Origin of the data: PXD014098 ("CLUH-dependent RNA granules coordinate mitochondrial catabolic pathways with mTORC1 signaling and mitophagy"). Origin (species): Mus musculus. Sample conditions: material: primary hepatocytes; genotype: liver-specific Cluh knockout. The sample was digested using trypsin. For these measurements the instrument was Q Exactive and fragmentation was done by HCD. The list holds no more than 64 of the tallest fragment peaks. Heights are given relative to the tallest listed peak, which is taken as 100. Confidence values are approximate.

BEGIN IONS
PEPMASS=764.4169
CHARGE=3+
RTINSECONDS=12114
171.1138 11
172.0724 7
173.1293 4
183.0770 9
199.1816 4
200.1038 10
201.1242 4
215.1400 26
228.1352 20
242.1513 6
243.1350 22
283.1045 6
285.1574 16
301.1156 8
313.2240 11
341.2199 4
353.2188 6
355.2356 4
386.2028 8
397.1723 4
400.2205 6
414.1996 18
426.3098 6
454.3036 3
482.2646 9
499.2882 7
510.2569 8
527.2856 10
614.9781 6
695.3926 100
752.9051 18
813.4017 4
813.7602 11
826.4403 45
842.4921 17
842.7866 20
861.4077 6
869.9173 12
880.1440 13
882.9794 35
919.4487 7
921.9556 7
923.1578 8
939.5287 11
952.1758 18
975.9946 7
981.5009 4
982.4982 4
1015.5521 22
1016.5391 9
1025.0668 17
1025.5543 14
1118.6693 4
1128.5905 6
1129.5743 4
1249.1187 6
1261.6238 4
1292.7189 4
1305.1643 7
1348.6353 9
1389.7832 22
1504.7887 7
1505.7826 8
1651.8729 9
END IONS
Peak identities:
m/z 172.0724: internal-GN
m/z 173.1293: internal-SL-CO
m/z 201.1242: internal-SL
m/z 215.1400: a2
m/z 228.1352: internal-NL
m/z 243.1350: b2
m/z 283.1045: internal-EGN-H2O
m/z 285.1574: internal-GNL
m/z 301.1156: internal-EGN
m/z 341.2199: internal-NLI
m/z 386.2028: a4
m/z 397.1723: b4-NH3
m/z 414.1996: b4
m/z 499.2882: a5
m/z 510.2569: b5-NH3
m/z 527.2856: b5
m/z 695.3926: y12 2+
m/z 752.9051: y13 2+
m/z 826.4403: y14 2+
m/z 882.9794: y15 2+
m/z 939.5287: y16 2+
m/z 981.5009: b9-H2O
m/z 982.4982: b9-NH3
m/z 1016.5391: b18 2+
m/z 1025.0668: y18 2+
m/z 1118.6693: y9
m/z 1292.7189: y11
m/z 1389.7832: y12
m/z 1504.7887: y13
m/z 1505.7826: y13 isotope
m/z 1651.8729: y14
Candidate peptides:
1) IEGNLIFDPSSYLPRESLLK (probable, 90%)
Mods: none; Chemical formula: C105H167N25O32; Calculated mass: 2290.2209 Da; Precursor error: +3.5 ppm; Backbone bonds with an ion: 9 of 19; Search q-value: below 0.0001; Source protein: Apolipoprotein B-100 (Apob, E9Q414); Species: Mus musculus; Observed mass: 2290.229 Da